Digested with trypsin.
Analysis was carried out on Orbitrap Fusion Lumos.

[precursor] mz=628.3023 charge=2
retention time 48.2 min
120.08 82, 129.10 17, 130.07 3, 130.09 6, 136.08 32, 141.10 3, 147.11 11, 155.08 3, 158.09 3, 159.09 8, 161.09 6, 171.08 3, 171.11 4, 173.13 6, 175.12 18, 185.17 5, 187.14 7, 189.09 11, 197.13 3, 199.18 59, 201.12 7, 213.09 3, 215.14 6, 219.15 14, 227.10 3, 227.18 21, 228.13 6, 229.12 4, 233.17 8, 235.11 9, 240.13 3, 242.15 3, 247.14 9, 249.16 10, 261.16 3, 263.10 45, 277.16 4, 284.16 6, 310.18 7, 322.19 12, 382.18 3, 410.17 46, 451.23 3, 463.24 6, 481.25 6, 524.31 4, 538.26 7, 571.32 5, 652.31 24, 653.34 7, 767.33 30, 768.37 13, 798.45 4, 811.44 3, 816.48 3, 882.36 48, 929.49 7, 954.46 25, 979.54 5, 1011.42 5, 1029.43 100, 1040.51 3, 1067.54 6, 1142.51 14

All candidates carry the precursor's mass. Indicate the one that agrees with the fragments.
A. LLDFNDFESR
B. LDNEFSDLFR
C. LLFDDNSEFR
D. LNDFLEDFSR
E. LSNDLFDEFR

Candidate C.

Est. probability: 99%
What each peak is:
mz,ion
175.12,y(1)
322.19,y(2)
451.23,y(3)
538.26,y(4)
652.31,y(5)
767.33,y(6)
882.36,y(7)
1029.43,y(8)
1142.51,y(9)
227.18,b(2)
158.09,y(1)-17
1011.42,y(8)-18
199.18,a(2)
233.17,internal-LF-28
235.11,internal-FD-28
261.16,internal-LF
263.10,internal-FD
120.08,F immonium